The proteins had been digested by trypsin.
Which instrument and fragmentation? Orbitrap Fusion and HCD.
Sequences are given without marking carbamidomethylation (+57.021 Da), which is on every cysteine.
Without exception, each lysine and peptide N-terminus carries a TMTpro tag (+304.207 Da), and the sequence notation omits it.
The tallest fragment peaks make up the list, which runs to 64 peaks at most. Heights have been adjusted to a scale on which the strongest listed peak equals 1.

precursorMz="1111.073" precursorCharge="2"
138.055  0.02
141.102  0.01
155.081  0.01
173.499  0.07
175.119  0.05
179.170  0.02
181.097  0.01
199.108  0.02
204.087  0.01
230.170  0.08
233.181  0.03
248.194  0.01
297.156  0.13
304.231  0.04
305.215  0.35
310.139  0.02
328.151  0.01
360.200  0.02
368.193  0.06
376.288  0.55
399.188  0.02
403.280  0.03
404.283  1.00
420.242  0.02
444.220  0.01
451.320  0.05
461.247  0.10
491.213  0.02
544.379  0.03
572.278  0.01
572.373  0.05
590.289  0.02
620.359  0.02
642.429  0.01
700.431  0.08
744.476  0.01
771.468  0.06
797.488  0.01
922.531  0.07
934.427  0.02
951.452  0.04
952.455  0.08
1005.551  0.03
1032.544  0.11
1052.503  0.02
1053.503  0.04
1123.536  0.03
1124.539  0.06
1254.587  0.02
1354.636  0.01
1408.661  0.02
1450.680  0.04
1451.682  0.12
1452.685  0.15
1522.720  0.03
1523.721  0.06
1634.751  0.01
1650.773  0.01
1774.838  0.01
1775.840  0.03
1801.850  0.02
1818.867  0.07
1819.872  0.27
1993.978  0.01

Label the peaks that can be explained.
175.119 = y1, 360.200 = y3, 461.247 = y4, 590.289 = y5, 951.452 = y8, 1052.503 = y9, 1123.536 = y10, 1450.680 = y13, 404.283 = b1, 572.373 = b3, 700.431 = b4, 771.468 = b5, 444.220 = y4-NH3, 572.278 = y5-H2O, 934.427 = y8-NH3, 376.288 = a1, 544.379 = a3, 181.097 = internal PT-H2O, 199.108 = internal PT, 297.156 = internal PAQ, 310.139 = internal PTE-H2O, 328.151 = internal PTE, 368.193 = internal PAQA, 399.188 = internal APTE, 491.213 = internal PTYE, 305.215 = intact tag

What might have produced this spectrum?
VPAQAPTEATPTYETGQR
Confidence: 99%

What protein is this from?
Tuberin (Tsc2, P49816), residues 1778 to 1795.